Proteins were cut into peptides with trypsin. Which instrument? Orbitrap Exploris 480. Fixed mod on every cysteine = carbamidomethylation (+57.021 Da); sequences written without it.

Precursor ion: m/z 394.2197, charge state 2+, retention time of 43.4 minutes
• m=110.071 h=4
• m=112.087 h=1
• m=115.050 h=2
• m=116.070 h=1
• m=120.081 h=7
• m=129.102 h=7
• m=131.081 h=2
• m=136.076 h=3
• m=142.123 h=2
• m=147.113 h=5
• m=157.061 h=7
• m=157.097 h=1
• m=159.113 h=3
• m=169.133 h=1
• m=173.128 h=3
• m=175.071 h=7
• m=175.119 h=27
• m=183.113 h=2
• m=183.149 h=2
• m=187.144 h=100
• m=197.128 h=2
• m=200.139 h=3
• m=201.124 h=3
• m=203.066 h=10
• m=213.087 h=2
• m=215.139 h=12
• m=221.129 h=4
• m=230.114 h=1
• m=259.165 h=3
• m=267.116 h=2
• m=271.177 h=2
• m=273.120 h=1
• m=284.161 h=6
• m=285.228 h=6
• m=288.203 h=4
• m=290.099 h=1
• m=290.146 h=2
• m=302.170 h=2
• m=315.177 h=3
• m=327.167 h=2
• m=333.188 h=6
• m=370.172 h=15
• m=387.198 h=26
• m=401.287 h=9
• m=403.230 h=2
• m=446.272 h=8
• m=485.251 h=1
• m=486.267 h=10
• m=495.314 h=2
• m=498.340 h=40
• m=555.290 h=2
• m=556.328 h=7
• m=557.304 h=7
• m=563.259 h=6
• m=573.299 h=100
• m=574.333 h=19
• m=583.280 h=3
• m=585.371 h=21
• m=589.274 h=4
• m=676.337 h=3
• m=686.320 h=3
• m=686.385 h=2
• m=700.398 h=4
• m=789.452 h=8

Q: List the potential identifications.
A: TLSVPDR (99%)

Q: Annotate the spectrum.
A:
mz,ion
112.09,R-17 immonium
173.13,int(LS-28)
175.12,y1
183.11,int(LS-18)
187.14,a2
197.13,b2-18
201.12,int(LS)
213.09,int(PD)
215.14,b2
273.12,y2-17
284.16,b3-18
290.15,y2
302.17,b3
370.17,y3-17
387.20,y3
486.27,y4
555.29,y5-18
573.30,y5
686.39,y6

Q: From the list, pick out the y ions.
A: y1, y2, y3, y4, y5 and y6.

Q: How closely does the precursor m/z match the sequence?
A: The calculated m/z equals 394.2191; accordingly, the error equals +1.6 ppm.

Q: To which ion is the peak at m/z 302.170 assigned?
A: m/z 302.170 is identified as b3, representing the first 3 residues (TLS), charge 1+.

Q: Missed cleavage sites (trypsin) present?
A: Count: 0.